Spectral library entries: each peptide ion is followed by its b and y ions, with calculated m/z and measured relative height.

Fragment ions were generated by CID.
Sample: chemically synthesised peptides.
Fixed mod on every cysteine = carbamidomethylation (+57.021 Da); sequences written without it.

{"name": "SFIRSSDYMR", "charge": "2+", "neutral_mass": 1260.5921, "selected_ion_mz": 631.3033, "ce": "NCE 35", "ions": {"235.108": [43, "b2+"],"296.166": [8, "b5++"],"306.159": [16, "y2+"],"339.682": [5, "b6++"],"348.192": [25, "b3+"],"379.661": [6, "y6++"],"397.196": [33, "b7++"],"457.711": [22, "y7++"],"469.223": [877, "y3+"],"478.727": [16, "b8++"],"504.293": [54, "b4+"],"514.253": [29, "y8++"],"544.247": [39, "b9++"],"584.250": [25, "y4+"],"591.325": [42, "b5+"],"671.282": [38, "y5+"],"678.357": [16, "b6+"],"758.314": [153, "y6+"],"793.384": [999, "b7+"],"914.415": [6, "y7+"],"956.447": [74, "b8+"],"1027.499": [7, "y8+"],"1087.488": [128, "b9+"],"1174.567": [1, "y9+"]}}

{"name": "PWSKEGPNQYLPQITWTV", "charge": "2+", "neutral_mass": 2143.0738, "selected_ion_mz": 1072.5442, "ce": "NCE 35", "ions": {"371.171": [22, "b3+"],"405.213": [37, "y3+"],"499.266": [18, "b4+"],"506.261": [19, "y4+"],"512.746": [7, "b9++"],"594.278": [6, "b10++"],"619.345": [18, "y5+"],"628.309": [46, "b5+"],"685.330": [40, "b6+"],"699.346": [20, "b12++"],"747.404": [15, "y6+"],"763.375": [36, "b13++"],"782.383": [27, "b7+"],"819.917": [60, "b14++"],"844.456": [623, "y7+"],"870.441": [101, "b15++"],"887.462": [18, "y15++"],"896.426": [62, "b8+"],"957.540": [164, "y8+"],"1024.018": [37, "y17++"],"1024.485": [118, "b9+"],"1120.604": [26, "y9+"],"1187.548": [189, "b10+"],"1248.662": [23, "y10+"],"1300.632": [999, "b11+"],"1362.705": [8, "y11+"],"1397.685": [22, "b12+"],"1459.758": [35, "y12+"],"1516.779": [34, "y13+"],"1525.743": [56, "b13+"],"1638.828": [132, "b14+"],"1739.875": [25, "b15+"],"1860.949": [21, "y16+"]}}

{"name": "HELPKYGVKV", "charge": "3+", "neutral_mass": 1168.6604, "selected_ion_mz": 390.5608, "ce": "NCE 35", "ions": {"118.086": [64, "y1+"],"173.128": [1, "y3++"],"201.639": [1, "y4++"],"239.126": [24, "b4++"],"246.181": [98, "y2+"],"267.109": [192, "b2+"],"283.171": [536, "y5++"],"303.174": [187, "b5++"],"345.250": [61, "y3+"],"347.218": [14, "y6++"],"380.193": [316, "b3+"],"384.706": [999, "b6++"],"395.745": [21, "y7++"],"402.271": [345, "y4+"],"413.216": [29, "b7++"],"452.287": [85, "y8++"],"462.751": [241, "b8++"],"477.246": [100, "b4+"],"516.808": [128, "y9++"],"526.798": [715, "b9++"],"565.334": [563, "y5+"],"605.341": [240, "b5+"],"693.429": [19, "y6+"],"790.482": [20, "y7+"],"825.425": [6, "b7+"],"924.494": [40, "b8+"]}}

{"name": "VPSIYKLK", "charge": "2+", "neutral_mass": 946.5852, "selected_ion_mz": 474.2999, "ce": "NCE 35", "ions": {"147.113": [27, "y1+"],"197.128": [87, "b2+"],"260.197": [23, "y2+"],"276.181": [13, "y4++"],"284.160": [30, "b3+"],"332.723": [26, "y5++"],"376.239": [102, "y6++"],"388.292": [31, "y3+"],"397.245": [44, "b4+"],"401.247": [18, "b7++"],"424.766": [999, "y7++"],"551.355": [142, "y4+"],"560.308": [21, "b5+"],"664.439": [44, "y5+"],"688.403": [33, "b6+"],"751.471": [306, "y6+"],"801.487": [78, "b7+"],"848.524": [66, "y7+"]}}

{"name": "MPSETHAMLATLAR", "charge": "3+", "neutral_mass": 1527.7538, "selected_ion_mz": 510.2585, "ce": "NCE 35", "ions": {"175.119": [6, "y1+"],"180.124": [1, "y3++"],"229.101": [17, "b2+"],"230.648": [2, "y4++"],"246.156": [11, "y2+"],"266.166": [3, "y5++"],"316.133": [4, "b3+"],"322.708": [2, "y6++"],"342.145": [28, "b6++"],"359.240": [19, "y3+"],"377.663": [68, "b7++"],"388.228": [6, "y7++"],"423.747": [5, "y8++"],"443.183": [68, "b8++"],"445.175": [13, "b4+"],"460.288": [112, "y4+"],"492.276": [27, "y9++"],"499.725": [57, "b9++"],"531.325": [103, "y5+"],"535.244": [25, "b10++"],"542.800": [28, "y10++"],"546.223": [3, "b5+"],"585.768": [9, "b11++"],"607.322": [12, "y11++"],"642.310": [73, "b12++"],"644.409": [84, "y6+"],"650.838": [240, "y12++"],"683.282": [19, "b6+"],"699.364": [999, "y13++"],"754.319": [23, "b7+"],"775.449": [40, "y7+"],"846.487": [20, "y8+"],"885.359": [12, "b8+"],"983.545": [4, "y9+"],"998.443": [3, "b9+"],"1069.480": [1, "b10+"],"1084.593": [2, "y10+"],"1170.528": [1, "b11+"],"1213.636": [1, "y11+"],"1283.612": [1, "b12+"]}}

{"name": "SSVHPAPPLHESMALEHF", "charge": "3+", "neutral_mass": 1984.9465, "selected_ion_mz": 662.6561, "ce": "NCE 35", "ions": {"290.148": [2, "b6++"],"303.145": [72, "y2+"],"308.658": [2, "y5++"],"338.674": [22, "b7++"],"374.178": [3, "y6++"],"411.199": [245, "b4+"],"432.188": [46, "y3+"],"508.251": [36, "b5+"],"512.272": [195, "b10++"],"545.272": [85, "y4+"],"550.745": [228, "y9++"],"576.793": [263, "b11++"],"579.289": [131, "b6+"],"616.309": [195, "y5+"],"620.309": [251, "b12++"],"655.814": [71, "y11++"],"676.341": [10, "b7+"],"685.830": [47, "b13++"],"704.340": [656, "y12++"],"721.348": [111, "b14++"],"739.858": [40, "y13++"],"747.349": [65, "y6+"],"773.394": [25, "b8+"],"777.890": [89, "b15++"],"788.385": [999, "y14++"],"834.381": [164, "y7+"],"842.412": [407, "b16++"],"856.914": [87, "y15++"],"886.478": [658, "b9+"],"910.941": [80, "b17++"],"949.965": [17, "y17++"],"963.424": [175, "y8+"],"1023.537": [18, "b10+"],"1100.483": [21, "y9+"],"1152.580": [10, "b11+"],"1213.567": [7, "y10+"],"1310.620": [2, "y11+"],"1407.673": [7, "y12+"],"1441.689": [5, "b14+"],"1478.710": [8, "y13+"]}}

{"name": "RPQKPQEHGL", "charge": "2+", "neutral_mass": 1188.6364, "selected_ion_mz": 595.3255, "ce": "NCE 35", "ions": {"254.161": [32, "b2+"],"326.182": [157, "y3+"],"382.220": [13, "b3+"],"455.225": [63, "y4+"],"501.267": [999, "b8++"],"510.315": [209, "b4+"],"529.778": [394, "b9++"],"583.283": [5, "y5+"],"607.367": [3, "b5+"],"680.336": [158, "y6+"],"735.426": [87, "b6+"],"808.431": [32, "y7+"],"864.469": [144, "b7+"],"936.490": [18, "y8+"],"1001.528": [4, "b8+"],"1033.542": [51, "y9+"],"1058.549": [3, "b9+"]}}

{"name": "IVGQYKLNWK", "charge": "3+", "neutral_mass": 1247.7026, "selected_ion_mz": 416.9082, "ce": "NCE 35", "ions": {"147.113": [3, "y1+"],"167.100": [1, "y2++"],"213.160": [193, "b2+"],"224.121": [1, "y3++"],"270.181": [3, "b3+"],"280.663": [2, "y4++"],"333.192": [3, "y2+"],"345.203": [5, "b6++"],"398.240": [12, "b4+"],"401.745": [5, "b7++"],"426.242": [15, "y6++"],"447.235": [5, "y3+"],"458.766": [1, "b8++"],"490.272": [6, "y7++"],"551.806": [3, "b9++"],"560.319": [23, "y4+"],"561.303": [9, "b5+"],"568.317": [999, "y9++"],"688.414": [4, "y5+"],"689.398": [3, "b6+"],"802.482": [1, "b7+"],"851.477": [10, "y6+"],"916.525": [1, "b8+"],"1036.557": [1, "y8+"]}}

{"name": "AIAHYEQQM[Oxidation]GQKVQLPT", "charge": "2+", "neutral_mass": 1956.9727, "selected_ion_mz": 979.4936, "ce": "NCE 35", "ions": {"330.202": [12, "y3+"],"393.224": [23, "b4+"],"458.261": [10, "y4+"],"471.227": [3, "b8++"],"556.288": [41, "b5+"],"557.329": [18, "y5+"],"573.256": [5, "b10++"],"573.303": [5, "y10++"],"637.285": [23, "b11++"],"637.332": [23, "y11++"],"685.330": [113, "b6+"],"685.424": [113, "y6+"],"701.333": [17, "b12++"],"750.867": [77, "b13++"],"783.385": [54, "y13++"],"813.389": [117, "b7+"],"813.483": [117, "y7+"],"814.896": [172, "b14++"],"851.914": [61, "y14++"],"870.504": [26, "y8+"],"871.438": [999, "b15++"],"887.433": [54, "y15++"],"919.965": [69, "b16++"],"941.448": [88, "b8+"],"1017.540": [17, "y9+"],"1088.483": [97, "b9+"],"1145.504": [31, "b10+"],"1145.598": [31, "y10+"],"1273.563": [210, "b11+"],"1273.657": [210, "y11+"],"1401.658": [41, "b12+"],"1402.699": [49, "y12+"],"1500.726": [43, "b13+"],"1565.763": [28, "y13+"],"1628.785": [28, "b14+"],"1702.822": [1, "y14+"],"1741.869": [17, "b15+"],"1773.859": [1, "y15+"]}}

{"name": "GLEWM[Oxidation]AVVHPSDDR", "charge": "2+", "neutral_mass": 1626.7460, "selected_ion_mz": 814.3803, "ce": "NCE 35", "ions": {"290.146": [247, "y2+"],"300.155": [12, "b3+"],"405.173": [32, "y3+"],"413.196": [6, "y7++"],"486.235": [31, "b4+"],"492.205": [31, "y4+"],"498.249": [18, "y9++"],"520.255": [6, "b9++"],"571.767": [69, "y10++"],"589.258": [999, "y5+"],"612.298": [11, "b11++"],"633.270": [152, "b5+"],"664.806": [236, "y11++"],"704.307": [78, "b6+"],"726.317": [992, "y6+"],"727.324": [290, "b13++"],"729.328": [147, "y12++"],"785.870": [96, "y13++"],"803.376": [142, "b7+"],"825.385": [418, "y7+"],"902.444": [286, "b8+"],"924.453": [204, "y8+"],"995.490": [283, "y9+"],"1039.503": [623, "b9+"],"1136.556": [20, "b10+"],"1142.526": [99, "y10+"],"1223.588": [17, "b11+"],"1328.605": [18, "y11+"],"1338.615": [264, "b12+"],"1453.642": [70, "b13+"],"1457.648": [8, "y12+"]}}